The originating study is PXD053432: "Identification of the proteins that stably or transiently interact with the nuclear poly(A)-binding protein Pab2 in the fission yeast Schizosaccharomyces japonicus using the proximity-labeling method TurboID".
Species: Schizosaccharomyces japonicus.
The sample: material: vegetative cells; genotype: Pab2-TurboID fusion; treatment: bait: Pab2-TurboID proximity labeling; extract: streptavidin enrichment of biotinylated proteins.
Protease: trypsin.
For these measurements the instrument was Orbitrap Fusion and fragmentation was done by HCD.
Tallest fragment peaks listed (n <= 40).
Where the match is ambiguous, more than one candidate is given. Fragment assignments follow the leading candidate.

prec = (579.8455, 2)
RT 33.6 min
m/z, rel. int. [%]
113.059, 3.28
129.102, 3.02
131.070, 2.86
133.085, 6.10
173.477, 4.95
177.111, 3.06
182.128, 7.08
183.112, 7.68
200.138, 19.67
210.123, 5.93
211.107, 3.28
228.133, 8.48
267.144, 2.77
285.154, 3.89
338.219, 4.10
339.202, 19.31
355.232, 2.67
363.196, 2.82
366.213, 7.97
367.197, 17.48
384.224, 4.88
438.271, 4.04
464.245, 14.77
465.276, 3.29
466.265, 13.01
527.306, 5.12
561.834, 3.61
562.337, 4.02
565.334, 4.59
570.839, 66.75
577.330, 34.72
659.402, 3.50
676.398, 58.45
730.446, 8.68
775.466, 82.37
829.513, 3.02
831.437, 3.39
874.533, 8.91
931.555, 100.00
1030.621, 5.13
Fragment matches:
- a2, 200.138
- b2-H2O, 210.123
- b2-NH3, 211.107
- b2, 228.133
- b3-H2O, 267.144
- b3, 285.154
- int VGVV, 355.232
- y3, 363.196
- b4-H2O, 366.213
- b4-NH3, 367.197
- b4, 384.224
- y4, 464.245
- b5-H2O, 465.276
- b5-NH3, 466.265
- b6-NH3, 565.334
- p-H2O++, 570.839
- y5, 577.330
- y6, 676.398
- y7, 775.466
- y8, 874.533
- y9, 931.555
- y10, 1030.621
Suggested sequence: QVGVVVLTTSR (high, 99%)
Molecular formula: C50H91N15O16
Calculated monoisotopic mass: 1157.6768 Da
Bonds covered: 8 of 10
Precursor neutral mass: 1157.676 Da
Order taken from the database: T9-R11